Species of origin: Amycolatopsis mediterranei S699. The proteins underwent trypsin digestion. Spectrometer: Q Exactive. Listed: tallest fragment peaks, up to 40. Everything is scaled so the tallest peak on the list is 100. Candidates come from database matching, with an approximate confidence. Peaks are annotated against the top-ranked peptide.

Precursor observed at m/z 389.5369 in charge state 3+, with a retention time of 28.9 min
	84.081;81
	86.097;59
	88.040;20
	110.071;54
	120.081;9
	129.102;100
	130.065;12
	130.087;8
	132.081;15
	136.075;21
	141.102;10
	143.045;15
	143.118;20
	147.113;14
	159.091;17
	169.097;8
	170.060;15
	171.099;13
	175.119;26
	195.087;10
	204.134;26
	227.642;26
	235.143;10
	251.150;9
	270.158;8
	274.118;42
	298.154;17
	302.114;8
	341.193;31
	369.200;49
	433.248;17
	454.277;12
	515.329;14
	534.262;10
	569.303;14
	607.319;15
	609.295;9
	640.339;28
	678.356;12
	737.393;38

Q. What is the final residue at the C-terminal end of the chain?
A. Lysine, K.

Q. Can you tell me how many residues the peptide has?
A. 10 residues.

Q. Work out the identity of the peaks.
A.
84.081 immonium K-NH3
86.097 immonium L/I
88.040 a1
110.071 immonium H
129.102 y1-H2O
130.087 y1-NH3
141.102 internal PA-CO
147.113 y1
159.091 immonium W
169.097 internal PA
171.099 y3++
195.087 internal HG
204.134 y2
227.642 y4++
251.150 internal LH
274.118 a2
302.114 b2
341.193 y3
369.200 y7++
433.248 y8++
454.277 y4
534.262 internal PADLH
569.303 y5
640.339 y6
737.393 y7

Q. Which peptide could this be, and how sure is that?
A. DWKPADLHGK (near certain)